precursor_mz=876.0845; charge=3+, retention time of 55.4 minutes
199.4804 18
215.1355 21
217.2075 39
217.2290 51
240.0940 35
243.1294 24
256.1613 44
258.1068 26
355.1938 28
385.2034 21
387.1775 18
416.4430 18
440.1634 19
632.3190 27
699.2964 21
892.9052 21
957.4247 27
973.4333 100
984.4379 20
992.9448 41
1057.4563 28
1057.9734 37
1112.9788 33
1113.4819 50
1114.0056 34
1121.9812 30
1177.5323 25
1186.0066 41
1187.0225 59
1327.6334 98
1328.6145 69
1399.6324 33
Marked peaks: 215.1355 internal LE-CO | 240.0940 internal EQ-H2O | 243.1294 internal LE | 256.1613 b(3) | 258.1068 internal EQ | 355.1938 internal PEK | 385.2034 b(4) | 387.1775 y(3)-H2O | 632.3190 y(5) | 892.9052 y(15)(2+) | 957.4247 y(16)(2+) | 973.4333 y(8) | 984.4379 y(17)-NH3(2+) | 992.9448 y(17)(2+) | 1057.4563 y(18)(2+) | 1057.9734 y(18)(2+) 13C | 1112.9788 y(19)-NH3(2+) | 1113.4819 y(19)-NH3(2+) 13C | 1177.5323 y(20)-NH3(2+) | 1186.0066 y(20)(2+) | 1327.6334 y(11)
Proposed peptides:
  AALEQEAEEEKAPEKPEDVQEEK (highly likely, 90%)
Molecular formula: C110H176N28O46
Explained intensity: 66%
Bond coverage: 9 of 22
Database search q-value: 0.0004
Protein: Calmegin (Clgn, P52194)
Observed mass: 2625.232 Da

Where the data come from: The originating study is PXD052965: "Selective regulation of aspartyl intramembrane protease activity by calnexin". The sample was sourced from Mus musculus. Sample conditions: material: testis; treatment: immunoprecipitation with anti-SPPL2c beads; extract: 0.5% DDM lysate, on-bead tryptic digest. Digestion enzyme: trypsin. MS instrument: Q Exactive HF.